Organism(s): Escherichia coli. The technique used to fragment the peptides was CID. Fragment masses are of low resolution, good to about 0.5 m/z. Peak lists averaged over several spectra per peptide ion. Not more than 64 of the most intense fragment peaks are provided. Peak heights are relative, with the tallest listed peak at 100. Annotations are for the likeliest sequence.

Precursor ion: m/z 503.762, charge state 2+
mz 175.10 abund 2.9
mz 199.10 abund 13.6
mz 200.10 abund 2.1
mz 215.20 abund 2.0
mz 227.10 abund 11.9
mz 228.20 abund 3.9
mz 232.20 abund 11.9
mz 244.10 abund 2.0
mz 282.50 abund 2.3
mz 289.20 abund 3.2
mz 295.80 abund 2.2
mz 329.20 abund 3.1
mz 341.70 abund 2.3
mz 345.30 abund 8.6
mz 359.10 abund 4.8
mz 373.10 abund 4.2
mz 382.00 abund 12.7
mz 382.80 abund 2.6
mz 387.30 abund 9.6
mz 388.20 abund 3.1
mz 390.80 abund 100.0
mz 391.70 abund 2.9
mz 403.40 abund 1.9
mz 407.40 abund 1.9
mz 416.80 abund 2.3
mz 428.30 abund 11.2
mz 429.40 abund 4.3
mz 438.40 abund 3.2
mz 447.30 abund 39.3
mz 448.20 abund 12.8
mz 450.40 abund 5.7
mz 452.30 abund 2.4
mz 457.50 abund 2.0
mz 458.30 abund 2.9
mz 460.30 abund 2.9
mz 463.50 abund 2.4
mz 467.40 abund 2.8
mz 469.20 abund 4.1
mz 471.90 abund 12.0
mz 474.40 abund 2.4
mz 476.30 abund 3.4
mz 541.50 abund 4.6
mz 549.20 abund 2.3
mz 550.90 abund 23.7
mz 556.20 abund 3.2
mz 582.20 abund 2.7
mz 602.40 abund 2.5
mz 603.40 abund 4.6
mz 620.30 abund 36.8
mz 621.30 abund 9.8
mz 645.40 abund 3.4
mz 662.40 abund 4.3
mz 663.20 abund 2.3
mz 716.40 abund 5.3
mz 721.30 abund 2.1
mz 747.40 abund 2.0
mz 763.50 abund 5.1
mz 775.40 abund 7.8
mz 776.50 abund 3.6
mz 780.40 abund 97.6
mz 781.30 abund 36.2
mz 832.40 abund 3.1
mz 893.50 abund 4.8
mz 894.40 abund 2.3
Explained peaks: 175.10 = y1 | 232.20 = y2 | 345.30 = y3 | 620.30 = y5 | 780.40 = y6 | 390.80 = y6++ | 893.50 = y7 | 447.30 = y7++ | 227.10 = b2 | 387.30 = b3 | 662.40 = b5 | 775.40 = b6 | 832.40 = b7 | 215.20 = y2-NH3 | 602.40 = y5-H2O | 603.40 = y5-NH3 | 645.40 = b5-NH3 | 199.10 = a2 | 747.40 = a6 | 388.20 = b3 isotope | 621.30 = y5 isotope | 776.50 = b6 isotope | 781.30 = y6 isotope | 894.40 = y7 isotope
First choice: ILC(cam)QM(ox)IGR
How sure: near certain
PTMs: carbamidomethylation on C3 and oxidation on M5 | Formula: C41H75N13O12S2 | Bonds covered: 6 of 7 | Protein: Uronate isomerase (uxaC, P0A8G3) | Organism: Escherichia coli | Stretches of unproven order: Q4-M5